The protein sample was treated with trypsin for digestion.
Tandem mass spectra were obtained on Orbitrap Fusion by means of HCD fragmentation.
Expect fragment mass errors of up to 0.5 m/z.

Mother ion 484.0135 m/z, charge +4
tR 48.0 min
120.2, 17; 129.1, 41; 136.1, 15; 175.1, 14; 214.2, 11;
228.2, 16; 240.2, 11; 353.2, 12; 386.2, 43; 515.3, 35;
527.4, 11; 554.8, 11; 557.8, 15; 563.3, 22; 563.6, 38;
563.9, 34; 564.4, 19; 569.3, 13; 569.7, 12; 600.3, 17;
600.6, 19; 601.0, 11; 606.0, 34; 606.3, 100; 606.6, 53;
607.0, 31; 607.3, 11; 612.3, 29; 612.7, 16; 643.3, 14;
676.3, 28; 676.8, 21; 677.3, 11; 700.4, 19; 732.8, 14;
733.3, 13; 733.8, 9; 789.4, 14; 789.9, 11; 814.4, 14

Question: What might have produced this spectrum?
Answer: VQQLIKDFFNGKEPNR, near certain, 99%

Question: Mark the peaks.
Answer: 175.1 = y1 | 386.2 = y3 | 515.3 = y4 | 643.3 = y5 | 700.4 = y6 | 814.4 = y7 | 554.8 = y9++ | 612.7 = y10++ | 676.3 = y11++ | 732.8 = y12++ | 789.4 = y13++ | 569.3 = y14+++ | 228.2 = b2 | 120.2 = immonium F

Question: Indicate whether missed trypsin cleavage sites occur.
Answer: The enzyme failed to cut after K6 and K12, giving a count of 2.